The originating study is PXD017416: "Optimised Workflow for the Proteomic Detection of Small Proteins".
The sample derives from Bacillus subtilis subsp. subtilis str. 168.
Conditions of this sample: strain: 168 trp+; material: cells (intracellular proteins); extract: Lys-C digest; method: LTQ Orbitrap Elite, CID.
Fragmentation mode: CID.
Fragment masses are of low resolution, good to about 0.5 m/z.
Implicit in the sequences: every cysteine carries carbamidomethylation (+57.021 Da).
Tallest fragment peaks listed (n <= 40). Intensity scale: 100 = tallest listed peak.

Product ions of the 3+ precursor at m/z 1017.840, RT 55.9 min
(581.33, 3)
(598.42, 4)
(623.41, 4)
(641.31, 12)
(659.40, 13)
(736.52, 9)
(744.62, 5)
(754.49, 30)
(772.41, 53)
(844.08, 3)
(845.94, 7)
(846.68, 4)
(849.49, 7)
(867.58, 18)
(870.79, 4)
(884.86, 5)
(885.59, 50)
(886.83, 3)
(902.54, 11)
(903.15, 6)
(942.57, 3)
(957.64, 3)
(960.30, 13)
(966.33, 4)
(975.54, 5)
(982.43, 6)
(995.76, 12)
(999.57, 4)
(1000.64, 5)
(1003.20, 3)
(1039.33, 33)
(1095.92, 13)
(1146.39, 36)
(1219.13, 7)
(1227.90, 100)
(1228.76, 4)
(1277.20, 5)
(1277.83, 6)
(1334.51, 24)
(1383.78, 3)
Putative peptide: LGDVNVYTISADLPFAQARWCGANGIDK
Est. probability: 90%
Modifications: only the fixed ones | Explained intensity: 49% | Cleavages seen: 10 of 27 | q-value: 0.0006 | Source protein: Thiol peroxidase (tpx, P80864) | Taxon: Bacillus subtilis | Observed mass: 3050.498 Da | Order not fixed by the main ion series: L1-D3, L13-K28
Interpreted peaks:
- y16(2+), 902.54
- y17(2+), 960.30
- y18(2+), 995.76
- y19(2+), 1039.33
- y20(2+), 1095.92
- y21(2+), 1146.39
- y22(2+), 1227.90
- y23(2+), 1277.20
- y24(2+), 1334.51
- y25(2+), 1383.78
- b6, 598.42
- b9, 975.54
- b6-NH3, 581.33
- b9-H2O, 957.64